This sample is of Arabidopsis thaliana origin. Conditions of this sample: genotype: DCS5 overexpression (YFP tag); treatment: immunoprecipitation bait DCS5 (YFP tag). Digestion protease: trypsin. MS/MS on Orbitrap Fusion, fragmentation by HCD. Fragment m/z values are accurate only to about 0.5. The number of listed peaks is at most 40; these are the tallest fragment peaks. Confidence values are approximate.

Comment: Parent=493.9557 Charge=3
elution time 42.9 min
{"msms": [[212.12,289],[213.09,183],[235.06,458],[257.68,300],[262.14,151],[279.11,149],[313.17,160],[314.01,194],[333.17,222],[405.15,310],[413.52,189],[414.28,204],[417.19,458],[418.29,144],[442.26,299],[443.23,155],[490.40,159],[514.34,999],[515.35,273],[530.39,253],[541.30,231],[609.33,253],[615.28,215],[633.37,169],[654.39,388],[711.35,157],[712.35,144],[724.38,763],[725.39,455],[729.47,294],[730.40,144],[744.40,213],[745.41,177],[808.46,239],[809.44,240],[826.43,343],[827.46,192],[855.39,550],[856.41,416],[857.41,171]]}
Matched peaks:
* 417.19 = y3 +LER
* 514.34 = y4 +P
* 257.68 = y4^2
* 615.28 = y5 +T
* 729.47 = y6 +N
* 826.43 = y7 +P
* 541.30 = b5
* 654.39 = b6 +I
* 711.35 = y6-18
* 809.44 = y7-17
* 313.17 = a3
* 442.26 = a4
* 418.29 = y3+i
* 515.35 = y4+i
* 730.40 = y6+i
* 827.46 = y7+i
Match: VIKEAIPNTPLER, 99%
Mods: none; Molecular formula: C66H114N18O20; Calculated monoisotopic mass: 1478.8457 Da; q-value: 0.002; Source protein: Large ribosomal subunit protein uL14c (rpl14, P56792); Location: 42-54; Organism: Arabidopsis thaliana; Measured neutral mass: 1478.845 Da; Order not fixed by the main ion series: V1-A5, L11-R13